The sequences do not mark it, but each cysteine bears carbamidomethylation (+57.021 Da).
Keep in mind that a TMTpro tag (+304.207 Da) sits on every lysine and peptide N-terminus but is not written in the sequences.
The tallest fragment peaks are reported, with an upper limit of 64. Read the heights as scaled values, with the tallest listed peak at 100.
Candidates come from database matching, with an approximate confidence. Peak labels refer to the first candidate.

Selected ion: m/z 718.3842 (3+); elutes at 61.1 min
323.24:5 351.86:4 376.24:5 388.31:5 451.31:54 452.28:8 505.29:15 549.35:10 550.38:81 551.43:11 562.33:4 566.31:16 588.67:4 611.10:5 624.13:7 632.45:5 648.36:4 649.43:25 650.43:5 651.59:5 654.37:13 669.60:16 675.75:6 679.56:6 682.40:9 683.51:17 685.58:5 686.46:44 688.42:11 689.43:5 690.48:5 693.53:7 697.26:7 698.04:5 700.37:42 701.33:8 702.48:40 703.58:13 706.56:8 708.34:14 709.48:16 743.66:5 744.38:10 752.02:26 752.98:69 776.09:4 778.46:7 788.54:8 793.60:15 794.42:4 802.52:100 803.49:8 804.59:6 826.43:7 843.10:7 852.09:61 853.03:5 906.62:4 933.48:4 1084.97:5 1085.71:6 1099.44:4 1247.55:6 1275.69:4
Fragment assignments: 376.24 -> b1; 451.31 -> y1; 452.28 -> y1 isotope; 505.29 -> b2; 550.38 -> y2; 551.43 -> y2 isotope; 566.31 -> y8-NH3²⁺ or y8-H2O²⁺; 649.43 -> y3; 650.43 -> y3 isotope; 688.42 -> b12²⁺; 752.98 -> b13²⁺; 778.46 -> y4; 793.60 -> b14-H2O²⁺; 802.52 -> b14²⁺; 852.09 -> b15²⁺; 906.62 -> y5; 1247.55 -> b11
Best match: AEPSGGSDNGAQEVVK (confidence 0.99)
Mods: only the fixed ones; Intensity explained: 52%; Backbone bonds with an ion: 7 of 15; Species: Rattus norvegicus; Measured neutral mass: 2152.131 Da; Residues the ladder does not order: P3-A11

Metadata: The sample under study is from Rattus norvegicus. Conditions of this sample: strain: Sprague Dawley; material: supraoptic nucleus (neuronal cell bodies); group: treatments mixed within TMT plex: control and 48 h water deprivation; fraction: 13. Proteolysis: trypsin. Which instrument and fragmentation? Orbitrap Fusion Lumos and CID. Fragment masses are of low resolution, good to about 0.5 m/z.